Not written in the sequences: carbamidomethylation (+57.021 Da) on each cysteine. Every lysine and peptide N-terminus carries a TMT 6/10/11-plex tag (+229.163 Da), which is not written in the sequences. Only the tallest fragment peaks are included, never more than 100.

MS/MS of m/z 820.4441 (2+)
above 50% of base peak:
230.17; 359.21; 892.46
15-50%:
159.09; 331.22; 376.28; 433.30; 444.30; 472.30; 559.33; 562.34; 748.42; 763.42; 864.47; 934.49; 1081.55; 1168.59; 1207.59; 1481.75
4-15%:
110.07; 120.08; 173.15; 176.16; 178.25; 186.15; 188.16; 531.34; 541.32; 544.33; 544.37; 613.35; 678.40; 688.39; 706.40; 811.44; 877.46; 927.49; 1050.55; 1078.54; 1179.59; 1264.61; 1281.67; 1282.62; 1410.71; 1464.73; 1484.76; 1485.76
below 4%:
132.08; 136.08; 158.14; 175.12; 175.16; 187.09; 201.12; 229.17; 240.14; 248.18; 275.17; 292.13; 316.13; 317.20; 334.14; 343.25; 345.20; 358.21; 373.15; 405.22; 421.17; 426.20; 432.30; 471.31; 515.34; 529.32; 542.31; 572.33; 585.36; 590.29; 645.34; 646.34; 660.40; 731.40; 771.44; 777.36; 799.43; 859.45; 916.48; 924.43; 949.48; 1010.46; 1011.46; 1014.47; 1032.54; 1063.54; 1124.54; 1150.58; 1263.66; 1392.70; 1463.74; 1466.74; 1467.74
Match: ELSFGEWEGK, 99%
Molecular formula: C70[13C]8H116N14[15N]2O22; Theoretical neutral mass: 1638.8659 Da; Backbone bonds with an ion: 9 of 9; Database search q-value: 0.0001; Protein: Phosphoglycerate mutase (Dhaf_2989, B8FYT9); Protein's organism: Desulfitobacterium hafniense
Peaks accounted for:
230.17 cleaved tag
359.21 b1
892.46 b6
433.30 y2
559.33 b3
331.22 a1
472.30 b2
748.42 y4
934.49 y6
1168.59 y8
562.34 y3
159.09 W immonium
763.42 b5
1207.59 b8
376.28 y1
1081.55 y7
864.47 a6
444.30 a2
1281.67 y9
706.40 b4
531.34 a3
678.40 a4
1078.54 b7
1050.55 a7
877.46 y5
541.32 b3-18
811.44 p-18^2
1179.59 a8
688.39 b4-18
120.08 F immonium
544.33 y3-18
1264.61 b9
859.45 y5-18
201.12 int. LS
334.14 int. FGE
1150.58 y8-18
1063.54 y7-18
421.17 int. SFGE
373.15 int. GEW
916.48 y6-18
1263.66 y9-18
405.22 int. LSFG
292.13 int. SFG
316.13 int. EW
731.40 y4-17

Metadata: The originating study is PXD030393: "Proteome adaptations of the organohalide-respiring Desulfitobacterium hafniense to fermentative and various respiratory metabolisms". This sample is of Desulfitobacterium hafniense DCB-2 origin. Sample details: strain: DCB-2; material: cells; extract: OFF-Gel peptide fraction; fraction: 01. Proteolysis: trypsin. Instrument: Orbitrap Fusion Lumos (fragmentation by HCD).